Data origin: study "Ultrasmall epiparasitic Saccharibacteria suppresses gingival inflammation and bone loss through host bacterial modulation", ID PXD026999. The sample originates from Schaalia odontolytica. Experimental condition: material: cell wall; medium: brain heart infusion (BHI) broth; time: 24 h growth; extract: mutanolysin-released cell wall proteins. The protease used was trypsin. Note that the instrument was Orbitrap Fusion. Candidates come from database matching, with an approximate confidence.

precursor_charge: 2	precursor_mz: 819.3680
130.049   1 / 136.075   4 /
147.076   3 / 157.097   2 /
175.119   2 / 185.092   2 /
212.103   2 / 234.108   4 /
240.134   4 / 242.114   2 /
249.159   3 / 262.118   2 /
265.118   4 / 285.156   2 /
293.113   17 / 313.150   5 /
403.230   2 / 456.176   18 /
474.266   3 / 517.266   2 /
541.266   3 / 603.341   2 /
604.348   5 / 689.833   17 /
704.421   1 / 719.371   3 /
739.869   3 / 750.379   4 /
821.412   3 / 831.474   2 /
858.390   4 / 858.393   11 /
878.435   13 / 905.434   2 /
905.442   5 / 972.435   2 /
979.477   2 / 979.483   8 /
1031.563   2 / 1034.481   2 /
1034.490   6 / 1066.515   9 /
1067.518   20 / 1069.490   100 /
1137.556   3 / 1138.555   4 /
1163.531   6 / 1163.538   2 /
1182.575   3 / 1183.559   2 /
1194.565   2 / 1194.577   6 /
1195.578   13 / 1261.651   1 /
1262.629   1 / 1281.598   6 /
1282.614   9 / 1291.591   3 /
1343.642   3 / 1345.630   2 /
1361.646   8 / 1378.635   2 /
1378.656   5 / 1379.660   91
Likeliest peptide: YEYIPNPEDEAAAR, 90%
Modified residues: none | Mass error: -9.4 ppm | Share of listed intensity explained: 34% | Backbone bonds with an ion: 6 of 13 | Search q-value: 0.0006 | Neutral mass: 1636.721 Da
Ions assigned: {"1069.49": "y10", "456.18": "b3", "293.11": "b2", "858.39": "y8", "136.08": "imm. Y", "265.12": "a2", "1182.58": "y11", "1345.63": "y12", "175.12": "y1", "972.44": "y9"}